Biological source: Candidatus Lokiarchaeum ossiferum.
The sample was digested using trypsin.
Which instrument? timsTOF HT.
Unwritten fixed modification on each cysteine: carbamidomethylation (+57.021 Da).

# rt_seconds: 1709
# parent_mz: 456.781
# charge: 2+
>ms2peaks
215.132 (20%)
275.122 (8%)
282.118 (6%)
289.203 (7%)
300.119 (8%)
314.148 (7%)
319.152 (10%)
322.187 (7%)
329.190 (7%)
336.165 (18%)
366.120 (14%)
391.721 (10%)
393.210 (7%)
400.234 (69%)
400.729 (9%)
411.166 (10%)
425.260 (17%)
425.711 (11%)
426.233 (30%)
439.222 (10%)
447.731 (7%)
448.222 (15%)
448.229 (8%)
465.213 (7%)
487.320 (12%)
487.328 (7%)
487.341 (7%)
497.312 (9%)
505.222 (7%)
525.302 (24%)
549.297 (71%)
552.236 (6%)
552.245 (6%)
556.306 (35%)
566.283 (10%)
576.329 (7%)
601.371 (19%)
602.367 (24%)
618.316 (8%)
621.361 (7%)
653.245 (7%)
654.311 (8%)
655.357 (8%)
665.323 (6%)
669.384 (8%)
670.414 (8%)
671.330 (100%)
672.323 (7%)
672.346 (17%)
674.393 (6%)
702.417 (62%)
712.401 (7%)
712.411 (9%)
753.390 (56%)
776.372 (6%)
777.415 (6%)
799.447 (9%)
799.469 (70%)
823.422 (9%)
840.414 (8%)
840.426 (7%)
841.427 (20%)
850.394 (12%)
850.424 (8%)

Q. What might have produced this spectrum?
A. IPTNLVQK
Confidence: probable

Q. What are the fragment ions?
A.
799.469 → y7
400.234 → y7++
702.417 → y6
426.233 → b4
525.302 → PTNLV internal
601.371 → y5
487.320 → y4
391.721 → y7-NH3++
621.361 → b6-NH3

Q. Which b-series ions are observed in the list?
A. b4.

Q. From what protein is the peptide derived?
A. Metal-dependent carboxypeptidase (NEF87_003064, A0ABY6HTE0), residues 96 to 103.

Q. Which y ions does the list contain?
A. y4, y5, y6 and y7.

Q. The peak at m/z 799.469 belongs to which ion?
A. m/z 799.469 is assigned as y7, that is, the last 7 residues (PTNLVQK), charge 1+.